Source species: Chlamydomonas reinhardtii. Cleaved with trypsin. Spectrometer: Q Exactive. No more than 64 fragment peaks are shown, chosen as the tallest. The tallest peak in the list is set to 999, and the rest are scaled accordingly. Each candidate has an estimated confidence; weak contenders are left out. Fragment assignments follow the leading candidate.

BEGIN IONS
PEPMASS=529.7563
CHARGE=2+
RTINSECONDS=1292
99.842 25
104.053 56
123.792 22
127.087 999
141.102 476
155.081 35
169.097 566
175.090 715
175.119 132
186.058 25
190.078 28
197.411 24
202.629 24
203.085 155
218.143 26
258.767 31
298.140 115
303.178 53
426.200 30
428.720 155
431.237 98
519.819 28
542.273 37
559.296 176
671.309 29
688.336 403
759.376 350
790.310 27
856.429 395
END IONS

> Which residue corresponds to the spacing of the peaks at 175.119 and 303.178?
Gap of 128.059 observed, consistent with residue mass 128.059 for glutamine (Q).

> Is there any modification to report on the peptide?
None to report.

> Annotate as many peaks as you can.
175.119 = y1; 303.178 = y2; 431.237 = y3; 559.296 = y4; 688.336 = y5; 759.376 = y6; 856.429 = y7; 428.720 = y7++; 203.085 = b2; 542.273 = y4-NH3; 671.309 = y5-NH3; 175.090 = a2; 141.102 = PA-CO internal; 169.097 = PA internal; 298.140 = PAE internal; 426.200 = PAEQ internal; 104.053 = immonium M

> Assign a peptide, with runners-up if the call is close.
AMPAEQQQR
Probability correct: 0.99
Competing matches: -